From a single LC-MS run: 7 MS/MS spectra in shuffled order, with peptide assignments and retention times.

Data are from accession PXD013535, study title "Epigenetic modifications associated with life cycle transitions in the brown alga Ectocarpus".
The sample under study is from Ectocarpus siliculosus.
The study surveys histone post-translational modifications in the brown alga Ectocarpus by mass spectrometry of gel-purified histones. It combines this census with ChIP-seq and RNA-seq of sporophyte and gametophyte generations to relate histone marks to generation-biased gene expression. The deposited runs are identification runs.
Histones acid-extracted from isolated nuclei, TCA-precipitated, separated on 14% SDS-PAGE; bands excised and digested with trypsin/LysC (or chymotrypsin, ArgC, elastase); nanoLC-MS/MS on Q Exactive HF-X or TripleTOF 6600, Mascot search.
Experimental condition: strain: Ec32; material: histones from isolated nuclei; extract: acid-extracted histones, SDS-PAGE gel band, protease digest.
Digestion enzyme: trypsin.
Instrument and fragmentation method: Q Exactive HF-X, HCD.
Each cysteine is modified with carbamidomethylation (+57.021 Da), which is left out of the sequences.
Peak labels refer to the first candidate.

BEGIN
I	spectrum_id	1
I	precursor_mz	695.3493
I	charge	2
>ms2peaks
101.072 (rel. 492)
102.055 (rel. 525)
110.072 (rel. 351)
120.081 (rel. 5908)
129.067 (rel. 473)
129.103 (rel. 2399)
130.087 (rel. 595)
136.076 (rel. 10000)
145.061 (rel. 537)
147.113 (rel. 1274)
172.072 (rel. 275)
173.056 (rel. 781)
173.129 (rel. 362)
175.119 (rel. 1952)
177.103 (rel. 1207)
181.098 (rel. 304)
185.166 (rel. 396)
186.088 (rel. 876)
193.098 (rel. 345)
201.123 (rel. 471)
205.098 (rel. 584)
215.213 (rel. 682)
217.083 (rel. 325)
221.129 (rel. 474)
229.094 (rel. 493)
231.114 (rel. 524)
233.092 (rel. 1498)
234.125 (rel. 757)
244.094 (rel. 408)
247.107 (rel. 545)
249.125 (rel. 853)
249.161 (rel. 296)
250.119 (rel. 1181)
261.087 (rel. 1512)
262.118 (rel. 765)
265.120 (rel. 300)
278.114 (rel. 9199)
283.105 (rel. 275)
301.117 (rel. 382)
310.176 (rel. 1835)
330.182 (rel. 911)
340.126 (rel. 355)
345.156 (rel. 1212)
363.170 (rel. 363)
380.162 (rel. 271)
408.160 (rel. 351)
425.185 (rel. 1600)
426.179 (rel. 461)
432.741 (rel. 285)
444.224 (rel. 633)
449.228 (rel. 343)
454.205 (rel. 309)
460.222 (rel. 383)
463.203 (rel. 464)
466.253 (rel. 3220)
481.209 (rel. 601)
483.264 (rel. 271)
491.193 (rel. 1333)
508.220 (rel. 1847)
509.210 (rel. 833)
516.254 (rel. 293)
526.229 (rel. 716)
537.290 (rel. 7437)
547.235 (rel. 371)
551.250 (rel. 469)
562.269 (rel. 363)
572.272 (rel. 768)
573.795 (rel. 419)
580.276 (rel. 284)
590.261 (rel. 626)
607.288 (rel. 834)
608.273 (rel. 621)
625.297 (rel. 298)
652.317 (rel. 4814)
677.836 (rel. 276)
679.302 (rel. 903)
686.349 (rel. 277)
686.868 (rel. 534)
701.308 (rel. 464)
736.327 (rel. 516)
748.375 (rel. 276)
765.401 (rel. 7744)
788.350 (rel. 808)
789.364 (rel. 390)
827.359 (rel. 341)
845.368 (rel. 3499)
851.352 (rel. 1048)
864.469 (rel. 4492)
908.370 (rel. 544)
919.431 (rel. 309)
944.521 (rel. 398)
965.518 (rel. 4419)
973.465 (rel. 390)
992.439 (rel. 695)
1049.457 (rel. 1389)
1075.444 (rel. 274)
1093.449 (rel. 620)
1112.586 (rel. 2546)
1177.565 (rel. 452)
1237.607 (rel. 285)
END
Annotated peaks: [(175.119, "y1 +R"), (466.253, "y4 +PGH"), (537.290, "y5 +A"), (652.317, "y6 +D"), (765.401, "y7 +I"), (864.469, "y8 +V"), (432.741, "y8^2"), (965.518, "y9 +T"), (483.264, "y9^2"), (1112.586, "y10 +F"), (278.114, "b2 +YN"), (425.185, "b3 +F"), (526.229, "b4 +T"), (625.297, "b5 +V"), (449.228, "y4-NH3"), (748.375, "y7-NH3"), (261.087, "b2-NH3"), (408.160, "b3-NH3"), (508.220, "b4-H2O"), (607.288, "b5-H2O"), (608.273, "b5-NH3"), (250.119, "a2"), (686.349, "precursor-H2O^2"), (173.129, "internal TV-CO"), (201.123, "internal TV"), (221.129, "internal FT-CO"), (231.114, "internal FT-H2O"), (234.125, "internal NF-CO"), (249.125, "internal FT"), (262.118, "internal NF"), (110.072, "imm H"), (120.081, "imm F"), (136.076, "imm Y")]
Best match: YNFTVIDAPGHR (confidence 99%)
Eluted at 49.7 min

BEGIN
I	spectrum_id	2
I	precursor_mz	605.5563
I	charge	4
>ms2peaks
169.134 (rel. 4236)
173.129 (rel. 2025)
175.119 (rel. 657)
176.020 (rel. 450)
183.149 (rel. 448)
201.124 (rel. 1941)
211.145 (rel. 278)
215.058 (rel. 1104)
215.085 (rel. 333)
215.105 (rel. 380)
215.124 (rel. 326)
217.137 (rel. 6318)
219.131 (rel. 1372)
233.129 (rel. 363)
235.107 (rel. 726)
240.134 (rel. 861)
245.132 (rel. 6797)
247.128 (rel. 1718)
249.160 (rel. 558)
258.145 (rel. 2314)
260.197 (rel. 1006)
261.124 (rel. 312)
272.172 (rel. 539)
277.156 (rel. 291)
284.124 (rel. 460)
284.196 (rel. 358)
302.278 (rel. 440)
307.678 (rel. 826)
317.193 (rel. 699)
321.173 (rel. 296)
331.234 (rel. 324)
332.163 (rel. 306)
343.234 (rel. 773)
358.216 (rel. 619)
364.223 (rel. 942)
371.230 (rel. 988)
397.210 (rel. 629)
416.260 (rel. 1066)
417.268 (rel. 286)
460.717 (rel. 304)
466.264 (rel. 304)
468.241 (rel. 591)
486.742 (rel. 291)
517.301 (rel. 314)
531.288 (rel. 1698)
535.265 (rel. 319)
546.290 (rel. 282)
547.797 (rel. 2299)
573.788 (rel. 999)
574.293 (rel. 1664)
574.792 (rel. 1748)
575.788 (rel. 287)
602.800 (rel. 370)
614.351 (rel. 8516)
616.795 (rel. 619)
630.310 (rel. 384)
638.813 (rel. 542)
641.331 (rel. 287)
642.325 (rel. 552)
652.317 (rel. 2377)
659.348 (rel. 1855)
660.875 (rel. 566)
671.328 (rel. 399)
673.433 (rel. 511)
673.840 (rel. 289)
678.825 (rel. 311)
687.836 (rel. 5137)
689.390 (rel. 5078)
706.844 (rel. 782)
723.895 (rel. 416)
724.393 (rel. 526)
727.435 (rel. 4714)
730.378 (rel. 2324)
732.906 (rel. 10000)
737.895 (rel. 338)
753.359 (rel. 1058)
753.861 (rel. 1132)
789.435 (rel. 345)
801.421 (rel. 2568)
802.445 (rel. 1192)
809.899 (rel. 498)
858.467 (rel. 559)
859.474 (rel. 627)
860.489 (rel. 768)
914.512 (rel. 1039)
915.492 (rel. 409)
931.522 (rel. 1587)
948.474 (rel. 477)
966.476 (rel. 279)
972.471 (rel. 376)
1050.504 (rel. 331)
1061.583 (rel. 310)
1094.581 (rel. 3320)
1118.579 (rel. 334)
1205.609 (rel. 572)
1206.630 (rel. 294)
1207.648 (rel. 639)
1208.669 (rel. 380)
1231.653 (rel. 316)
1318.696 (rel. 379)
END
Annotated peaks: [(175.119, "y1 +R"), (317.193, "y3 +AA"), (416.260, "y4 +V"), (531.288, "y5 +D"), (659.348, "y6 +Q"), (730.378, "y7 +A"), (801.421, "y8 +A"), (914.512, "y9 +L"), (972.471, "b9"), (486.742, "b9^2"), (535.265, "b10^2 +P"), (616.795, "b11^2 +Y"), (652.317, "b12^2 +A"), (687.836, "b13^2 +A"), (753.359, "b14^2 +M"), (809.899, "b15^2 +L"), (630.310, "b18^3 +AAQ"), (641.331, "y6-H2O"), (642.325, "y6-NH3"), (321.173, "y6-H2O^2"), (211.145, "b2-NH3"), (397.210, "b4-NH3"), (277.156, "b5-NH3^2"), (678.825, "b13-H2O^2"), (332.163, "internal PYA"), (753.861, "b14^2 isotope")]
Best match: VKADRDEASPYAAMLAAQDVAAR (confidence 99%)
Eluted at 57.8 min

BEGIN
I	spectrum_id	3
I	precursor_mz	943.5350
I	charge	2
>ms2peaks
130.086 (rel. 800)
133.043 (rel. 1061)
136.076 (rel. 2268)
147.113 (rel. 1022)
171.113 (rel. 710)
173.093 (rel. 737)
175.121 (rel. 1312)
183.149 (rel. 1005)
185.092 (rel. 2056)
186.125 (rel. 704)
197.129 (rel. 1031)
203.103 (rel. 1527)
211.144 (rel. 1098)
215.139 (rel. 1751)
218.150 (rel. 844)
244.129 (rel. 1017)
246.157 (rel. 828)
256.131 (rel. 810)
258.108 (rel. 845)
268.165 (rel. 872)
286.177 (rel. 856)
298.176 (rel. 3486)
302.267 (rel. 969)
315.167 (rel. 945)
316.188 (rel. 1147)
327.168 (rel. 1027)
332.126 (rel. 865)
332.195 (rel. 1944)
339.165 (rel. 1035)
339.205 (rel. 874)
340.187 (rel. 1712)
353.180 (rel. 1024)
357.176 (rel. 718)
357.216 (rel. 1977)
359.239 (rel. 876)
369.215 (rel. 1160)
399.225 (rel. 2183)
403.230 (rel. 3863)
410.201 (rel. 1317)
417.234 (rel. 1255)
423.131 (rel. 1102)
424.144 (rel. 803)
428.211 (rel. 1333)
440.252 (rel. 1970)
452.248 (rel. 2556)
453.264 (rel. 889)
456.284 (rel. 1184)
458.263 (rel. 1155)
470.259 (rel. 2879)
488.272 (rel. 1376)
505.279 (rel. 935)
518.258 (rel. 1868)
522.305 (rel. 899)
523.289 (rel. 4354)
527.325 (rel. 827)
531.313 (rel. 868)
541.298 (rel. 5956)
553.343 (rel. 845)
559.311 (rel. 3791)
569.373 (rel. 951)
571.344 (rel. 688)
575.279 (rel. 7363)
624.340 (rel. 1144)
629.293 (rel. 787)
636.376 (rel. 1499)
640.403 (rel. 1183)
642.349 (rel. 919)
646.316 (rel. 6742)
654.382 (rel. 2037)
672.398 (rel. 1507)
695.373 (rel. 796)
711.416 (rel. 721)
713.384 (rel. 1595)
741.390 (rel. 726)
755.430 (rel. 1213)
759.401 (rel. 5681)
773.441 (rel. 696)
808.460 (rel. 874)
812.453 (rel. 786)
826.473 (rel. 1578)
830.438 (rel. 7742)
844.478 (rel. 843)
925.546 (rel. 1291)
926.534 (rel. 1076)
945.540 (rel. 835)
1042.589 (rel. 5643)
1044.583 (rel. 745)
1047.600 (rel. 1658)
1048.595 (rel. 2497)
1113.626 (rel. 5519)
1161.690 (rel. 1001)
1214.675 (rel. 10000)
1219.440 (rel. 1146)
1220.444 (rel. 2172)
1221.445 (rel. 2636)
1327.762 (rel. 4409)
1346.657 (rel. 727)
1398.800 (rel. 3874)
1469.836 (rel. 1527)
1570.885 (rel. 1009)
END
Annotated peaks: [(147.113, "y1 +K"), (218.150, "y2 +A"), (332.195, "y3 +N"), (403.230, "y4 +A"), (518.258, "y5 +D"), (575.279, "y6 +G"), (646.316, "y7 +A"), (759.401, "y8 +L"), (830.438, "y9 +A"), (1042.589, "y11 +VL"), (1113.626, "y12 +A"), (1214.675, "y13 +T"), (1327.762, "y14 +I"), (1398.800, "y15 +A"), (1469.836, "y16 +A"), (1570.885, "y17 +T"), (203.103, "b2 +TT"), (316.188, "b3 +L"), (417.234, "b4 +T"), (488.272, "b5 +A"), (559.311, "b6 +A"), (672.398, "b7 +I"), (773.441, "b8 +T"), (844.478, "b9 +A"), (130.086, "y1-NH3"), (315.167, "y3-NH3"), (629.293, "y7-NH3"), (741.390, "y8-H2O"), (185.092, "b2-H2O"), (298.176, "b3-H2O"), (399.225, "b4-H2O"), (470.259, "b5-H2O"), (541.298, "b6-H2O"), (654.382, "b7-H2O"), (755.430, "b8-H2O"), (826.473, "b9-H2O"), (531.313, "a6"), (171.113, "internal AV"), (173.093, "internal TA"), (197.129, "internal TL-H2O"), (215.139, "internal TL"), (244.129, "internal TAA"), (268.165, "internal LTA-H2O"), (286.177, "internal LTA"), (357.176, "internal LAGD"), (357.216, "internal LTAA")]
Best match: TTLTAAITAVLALAGDANAK (confidence 99%)
Eluted at 105.9 min

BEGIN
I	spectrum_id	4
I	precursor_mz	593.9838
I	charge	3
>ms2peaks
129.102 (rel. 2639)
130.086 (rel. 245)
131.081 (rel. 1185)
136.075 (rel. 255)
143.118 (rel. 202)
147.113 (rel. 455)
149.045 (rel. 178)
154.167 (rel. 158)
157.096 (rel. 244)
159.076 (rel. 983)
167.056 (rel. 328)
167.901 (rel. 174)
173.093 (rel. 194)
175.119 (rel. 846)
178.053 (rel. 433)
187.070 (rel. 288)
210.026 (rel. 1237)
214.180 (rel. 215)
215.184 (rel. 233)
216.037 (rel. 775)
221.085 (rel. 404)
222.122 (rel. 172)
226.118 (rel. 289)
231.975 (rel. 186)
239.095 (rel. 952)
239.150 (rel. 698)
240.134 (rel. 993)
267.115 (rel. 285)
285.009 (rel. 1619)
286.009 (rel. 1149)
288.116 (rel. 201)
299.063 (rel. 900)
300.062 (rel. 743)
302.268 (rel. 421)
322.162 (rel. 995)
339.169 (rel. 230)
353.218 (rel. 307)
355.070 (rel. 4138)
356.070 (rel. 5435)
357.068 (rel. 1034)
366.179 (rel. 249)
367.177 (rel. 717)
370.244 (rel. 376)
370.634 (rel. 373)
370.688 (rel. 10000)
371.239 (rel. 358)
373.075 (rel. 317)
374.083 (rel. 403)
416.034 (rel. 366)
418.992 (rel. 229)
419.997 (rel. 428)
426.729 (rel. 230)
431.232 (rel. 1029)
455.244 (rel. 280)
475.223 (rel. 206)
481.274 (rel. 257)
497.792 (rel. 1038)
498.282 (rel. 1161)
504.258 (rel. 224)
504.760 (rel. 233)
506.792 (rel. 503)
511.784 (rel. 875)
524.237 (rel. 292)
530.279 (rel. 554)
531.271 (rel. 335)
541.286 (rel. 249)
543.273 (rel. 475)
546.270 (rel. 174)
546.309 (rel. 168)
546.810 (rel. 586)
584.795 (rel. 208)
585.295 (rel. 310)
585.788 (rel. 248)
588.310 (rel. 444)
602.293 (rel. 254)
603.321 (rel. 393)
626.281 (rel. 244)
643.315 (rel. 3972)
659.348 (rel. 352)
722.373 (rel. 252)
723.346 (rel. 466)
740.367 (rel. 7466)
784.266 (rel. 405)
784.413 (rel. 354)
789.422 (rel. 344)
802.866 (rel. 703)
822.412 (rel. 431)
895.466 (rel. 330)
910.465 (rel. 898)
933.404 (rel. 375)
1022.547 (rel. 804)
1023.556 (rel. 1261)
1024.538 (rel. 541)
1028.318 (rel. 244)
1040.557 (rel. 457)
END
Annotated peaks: [(175.119, "y1 +R"), (431.232, "y3 +QQ"), (643.315, "y5 +PD"), (322.162, "y5^2"), (740.367, "y6 +P"), (370.688, "y6^2"), (910.465, "y8 +GI"), (370.244, "b3 +QKI"), (626.281, "y5-NH3"), (723.346, "y6-NH3"), (239.150, "b2-H2O"), (240.134, "b2-NH3"), (353.218, "b3-NH3"), (481.274, "b4-NH3"), (426.729, "b7-H2O^2"), (455.244, "b8-H2O^2"), (1023.556, "b9-NH3"), (511.784, "b9-H2O^2"), (588.310, "precursor-NH3^3"), (159.076, "internal EG-CO"), (187.070, "internal EG")]
Best match: QKIQDKEGIPPDQQR (confidence 99%)
Eluted at 23.2 min

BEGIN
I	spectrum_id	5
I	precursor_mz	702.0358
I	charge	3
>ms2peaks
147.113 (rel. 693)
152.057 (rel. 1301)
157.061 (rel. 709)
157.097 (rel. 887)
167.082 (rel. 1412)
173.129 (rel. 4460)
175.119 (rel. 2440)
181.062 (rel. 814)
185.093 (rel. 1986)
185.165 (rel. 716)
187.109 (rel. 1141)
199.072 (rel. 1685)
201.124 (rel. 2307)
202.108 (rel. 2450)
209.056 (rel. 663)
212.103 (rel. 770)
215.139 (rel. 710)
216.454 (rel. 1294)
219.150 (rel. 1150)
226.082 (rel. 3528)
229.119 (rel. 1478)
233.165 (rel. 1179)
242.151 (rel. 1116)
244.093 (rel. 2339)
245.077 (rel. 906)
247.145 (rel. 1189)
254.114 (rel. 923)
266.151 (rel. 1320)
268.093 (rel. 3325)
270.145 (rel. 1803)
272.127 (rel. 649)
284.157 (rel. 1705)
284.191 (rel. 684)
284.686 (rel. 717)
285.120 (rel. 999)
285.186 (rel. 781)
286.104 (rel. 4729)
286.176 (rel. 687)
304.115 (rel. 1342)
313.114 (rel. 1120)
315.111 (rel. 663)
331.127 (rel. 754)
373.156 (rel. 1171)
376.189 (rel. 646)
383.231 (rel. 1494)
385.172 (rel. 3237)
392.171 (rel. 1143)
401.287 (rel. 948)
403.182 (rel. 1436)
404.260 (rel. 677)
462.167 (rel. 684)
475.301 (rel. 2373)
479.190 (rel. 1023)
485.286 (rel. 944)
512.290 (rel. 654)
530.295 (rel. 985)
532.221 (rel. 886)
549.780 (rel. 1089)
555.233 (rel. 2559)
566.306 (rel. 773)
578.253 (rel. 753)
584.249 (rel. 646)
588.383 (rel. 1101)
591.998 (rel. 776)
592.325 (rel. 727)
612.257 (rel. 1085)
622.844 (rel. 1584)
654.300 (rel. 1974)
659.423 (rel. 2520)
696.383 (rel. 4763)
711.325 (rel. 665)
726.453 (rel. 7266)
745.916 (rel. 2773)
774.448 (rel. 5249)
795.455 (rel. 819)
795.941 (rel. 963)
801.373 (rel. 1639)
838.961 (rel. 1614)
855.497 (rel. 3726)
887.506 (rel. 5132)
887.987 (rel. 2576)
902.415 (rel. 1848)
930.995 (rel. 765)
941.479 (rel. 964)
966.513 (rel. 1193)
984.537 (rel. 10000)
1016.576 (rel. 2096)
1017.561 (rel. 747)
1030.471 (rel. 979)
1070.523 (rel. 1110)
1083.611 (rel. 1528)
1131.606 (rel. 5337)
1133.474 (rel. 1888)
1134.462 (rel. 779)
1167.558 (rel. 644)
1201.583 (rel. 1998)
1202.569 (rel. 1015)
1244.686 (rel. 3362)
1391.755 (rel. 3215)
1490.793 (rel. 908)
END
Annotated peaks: [(175.119, "y1 +R"), (404.260, "y3 +TK"), (475.301, "y4 +A"), (588.383, "y5 +I"), (659.423, "y6 +A"), (774.448, "y7 +D"), (1016.576, "y9 +EI"), (1131.606, "y10 +D"), (566.306, "y10^2"), (1244.686, "y11 +I"), (622.844, "y11^2"), (1391.755, "y12 +F"), (696.383, "y12^2"), (745.916, "y13^2 +V"), (795.455, "y14^2 +V"), (838.961, "y15^2 +S"), (591.998, "y16^3 +P"), (244.093, "b2 +EN"), (331.127, "b3 +S"), (226.082, "b2-H2O"), (313.114, "b3-H2O"), (1070.523, "b10-H2O"), (254.114, "internal SPS-H2O"), (272.127, "internal SPS"), (286.176, "internal SVV"), (376.189, "internal FID"), (383.231, "internal PSVV"), (530.295, "internal PSVVF")]
Best match: ENSPSVVFIDEIDAIATKR (confidence 99%)
Eluted at 86.6 min

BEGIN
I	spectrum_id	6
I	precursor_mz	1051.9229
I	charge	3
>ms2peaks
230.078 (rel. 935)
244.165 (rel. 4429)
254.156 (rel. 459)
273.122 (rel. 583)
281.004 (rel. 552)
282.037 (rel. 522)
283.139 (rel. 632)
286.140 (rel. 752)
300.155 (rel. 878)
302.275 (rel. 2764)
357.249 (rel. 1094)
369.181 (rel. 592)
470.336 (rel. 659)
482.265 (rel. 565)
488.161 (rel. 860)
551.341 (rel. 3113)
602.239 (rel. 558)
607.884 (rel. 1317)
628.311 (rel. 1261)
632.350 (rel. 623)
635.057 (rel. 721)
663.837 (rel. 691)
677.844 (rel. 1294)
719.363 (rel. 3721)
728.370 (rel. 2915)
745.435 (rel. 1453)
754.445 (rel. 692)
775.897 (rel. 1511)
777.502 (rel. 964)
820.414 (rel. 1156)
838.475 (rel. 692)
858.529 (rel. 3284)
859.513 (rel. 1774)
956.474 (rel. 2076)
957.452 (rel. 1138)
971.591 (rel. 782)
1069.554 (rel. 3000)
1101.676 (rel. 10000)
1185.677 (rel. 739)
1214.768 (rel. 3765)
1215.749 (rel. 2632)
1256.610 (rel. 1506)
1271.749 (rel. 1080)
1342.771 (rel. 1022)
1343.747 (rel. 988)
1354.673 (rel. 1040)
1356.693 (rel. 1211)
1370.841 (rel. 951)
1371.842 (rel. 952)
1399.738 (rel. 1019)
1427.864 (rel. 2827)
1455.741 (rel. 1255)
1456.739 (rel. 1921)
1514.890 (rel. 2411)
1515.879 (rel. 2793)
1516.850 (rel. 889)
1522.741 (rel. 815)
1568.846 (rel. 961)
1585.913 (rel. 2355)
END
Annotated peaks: [(244.165, "y2 +PK"), (357.249, "y3 +L"), (470.336, "y4 +L"), (777.502, "y7 +HAV"), (1101.676, "y10 +PNI"), (551.341, "y10^2"), (1214.768, "y11 +L"), (607.884, "y11^2"), (1370.841, "y13 +GV"), (1427.864, "y14 +G"), (1514.890, "y15 +S"), (1585.913, "y16 +A"), (230.078, "b2 +ND"), (488.161, "b4 +EE"), (956.474, "b8"), (1069.554, "b9 +L"), (628.311, "b11^2 +GE"), (1354.673, "b12 +V"), (677.844, "b12^2"), (1455.741, "b13 +T"), (728.370, "b13^2"), (1568.846, "b14 +I"), (820.414, "b15^2 +A"), (719.363, "b13-H2O^2"), (775.897, "b14-H2O^2"), (286.140, "internal GEV"), (300.155, "internal LGE"), (632.350, "internal PNIHAV"), (1371.842, "y13 isotope"), (1456.739, "b13 isotope")]
Best match: NDEELNKLLGEVTIASGGVLPNIHAVLLPK (confidence 99%)
Eluted at 99.9 min

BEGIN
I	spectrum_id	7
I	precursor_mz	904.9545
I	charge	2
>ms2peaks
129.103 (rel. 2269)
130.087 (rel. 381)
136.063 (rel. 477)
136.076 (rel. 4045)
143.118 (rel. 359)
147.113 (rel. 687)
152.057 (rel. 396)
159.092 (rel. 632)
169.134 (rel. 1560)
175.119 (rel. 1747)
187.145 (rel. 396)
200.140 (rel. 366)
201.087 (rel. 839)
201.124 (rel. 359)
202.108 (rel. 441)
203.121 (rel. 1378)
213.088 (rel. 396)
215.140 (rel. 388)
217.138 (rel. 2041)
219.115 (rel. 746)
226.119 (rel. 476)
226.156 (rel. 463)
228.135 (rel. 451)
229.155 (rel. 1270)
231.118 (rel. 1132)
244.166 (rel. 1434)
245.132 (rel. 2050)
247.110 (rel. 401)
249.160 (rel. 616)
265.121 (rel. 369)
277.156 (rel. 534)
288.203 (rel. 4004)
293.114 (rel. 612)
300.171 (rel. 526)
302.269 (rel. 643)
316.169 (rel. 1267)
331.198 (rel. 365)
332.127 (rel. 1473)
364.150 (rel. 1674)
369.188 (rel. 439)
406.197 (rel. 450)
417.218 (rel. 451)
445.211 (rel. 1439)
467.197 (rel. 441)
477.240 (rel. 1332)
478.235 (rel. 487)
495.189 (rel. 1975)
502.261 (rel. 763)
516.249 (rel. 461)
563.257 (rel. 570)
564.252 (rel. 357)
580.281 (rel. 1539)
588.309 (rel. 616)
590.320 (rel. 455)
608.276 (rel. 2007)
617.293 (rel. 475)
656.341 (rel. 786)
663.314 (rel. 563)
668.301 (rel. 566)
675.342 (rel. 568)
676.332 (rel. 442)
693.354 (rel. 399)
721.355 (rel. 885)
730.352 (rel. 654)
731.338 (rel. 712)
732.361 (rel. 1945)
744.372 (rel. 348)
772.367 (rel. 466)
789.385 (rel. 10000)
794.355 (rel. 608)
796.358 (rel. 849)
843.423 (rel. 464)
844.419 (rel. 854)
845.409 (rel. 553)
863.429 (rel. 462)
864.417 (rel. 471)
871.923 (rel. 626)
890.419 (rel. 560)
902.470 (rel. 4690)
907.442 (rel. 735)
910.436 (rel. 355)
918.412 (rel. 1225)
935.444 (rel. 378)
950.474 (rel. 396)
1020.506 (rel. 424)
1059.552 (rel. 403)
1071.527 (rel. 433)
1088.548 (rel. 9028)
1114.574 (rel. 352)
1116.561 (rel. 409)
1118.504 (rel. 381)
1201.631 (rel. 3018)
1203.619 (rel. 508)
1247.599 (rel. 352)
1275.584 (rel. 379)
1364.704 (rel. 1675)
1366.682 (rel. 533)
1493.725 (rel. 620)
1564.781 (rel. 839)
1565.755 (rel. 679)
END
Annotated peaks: [(175.119, "y1 +R"), (288.203, "y2 +L"), (588.309, "y5 +GQD"), (675.342, "y6 +S"), (732.361, "y7 +G"), (789.385, "y8 +G"), (902.470, "y9 +I"), (1088.548, "y10 +W"), (1201.631, "y11 +I"), (1364.704, "y12 +Y"), (1493.725, "y13 +E"), (1564.781, "y14 +A"), (245.132, "b2 +IM"), (316.169, "b3 +A"), (445.211, "b4 +E"), (608.276, "b5 +Y"), (721.355, "b6 +I"), (907.442, "b7 +W"), (772.367, "y8-NH3"), (1071.527, "y10-NH3"), (1116.561, "b10-H2O"), (217.138, "a2"), (417.218, "a4"), (580.281, "a5"), (201.087, "internal AE"), (228.135, "internal IGG"), (249.160, "internal YI-CO"), (265.121, "internal EY-CO"), (277.156, "internal YI"), (293.114, "internal EY"), (300.171, "internal IW"), (332.127, "internal MAE"), (364.150, "internal AEY"), (406.197, "internal EYI"), (495.189, "internal MAEY"), (136.076, "imm Y"), (159.092, "imm W")]
Best match: IMAEYIWIGGSGQDLR (confidence 99%)
Eluted at 79.6 min